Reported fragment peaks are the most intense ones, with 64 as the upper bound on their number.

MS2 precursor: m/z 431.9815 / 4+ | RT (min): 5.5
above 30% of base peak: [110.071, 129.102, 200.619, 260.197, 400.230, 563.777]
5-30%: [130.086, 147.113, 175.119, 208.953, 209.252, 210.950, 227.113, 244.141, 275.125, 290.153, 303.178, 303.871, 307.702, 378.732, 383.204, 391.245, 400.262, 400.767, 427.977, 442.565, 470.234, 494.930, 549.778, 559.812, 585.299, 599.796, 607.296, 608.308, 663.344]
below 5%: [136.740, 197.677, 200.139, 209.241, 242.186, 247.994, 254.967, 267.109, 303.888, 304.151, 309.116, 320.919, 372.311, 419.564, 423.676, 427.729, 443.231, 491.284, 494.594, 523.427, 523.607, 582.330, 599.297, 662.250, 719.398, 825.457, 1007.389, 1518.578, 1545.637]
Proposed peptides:
1. SRPEHHRPEAKPQR: 0.99
Mods: none
Molecular formula: C72H117N29O21
Theoretical neutral mass: 1723.8979 Da
Intensity explained: 54%
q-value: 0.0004
Organism: Homo sapiens
Observed mass: 1723.897 Da
Order taken from the database: S1-R2, P3-E4, P8-E9
Fragment annotation: immonium H = 110.071, y(1)+ = 175.119, AK internal = 200.139, y(3)++ = 200.619, b(2)-NH3+ = 227.113, b(2)+ = 244.141, EH internal = 267.109, HH internal = 275.125, y(2)+ = 303.178, b(5)++ = 304.151, y(3)-NH3+ = 383.204, y(3)+ = 400.230, prec-NH3++++ = 427.729, prec-NH3++++ isotope = 427.977, b(11)+++ = 442.565, b(4)+ = 470.234, y(8)++ = 491.284, y(12)+++ = 494.594, y(12)+++ isotope = 494.930, y(9)++ = 559.812, b(9)++ = 563.777, y(5)-NH3+ = 582.330, b(10)++ = 599.297, b(10)++ isotope = 599.796, b(5)+ = 607.296, b(11)++ = 663.344, y(7)+ = 825.457

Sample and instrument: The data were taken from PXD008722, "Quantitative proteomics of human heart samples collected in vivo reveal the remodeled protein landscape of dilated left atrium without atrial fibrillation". In terms of species, the sample is from Homo sapiens. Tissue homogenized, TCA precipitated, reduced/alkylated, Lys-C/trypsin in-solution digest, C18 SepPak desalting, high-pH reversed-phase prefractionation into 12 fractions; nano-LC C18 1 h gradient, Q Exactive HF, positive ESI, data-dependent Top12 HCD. Sample conditions: material: right atrium biopsy; clinical group: mitral valve regurgitation; fraction: 12. Digest: trypsin. Frag. method: HCD.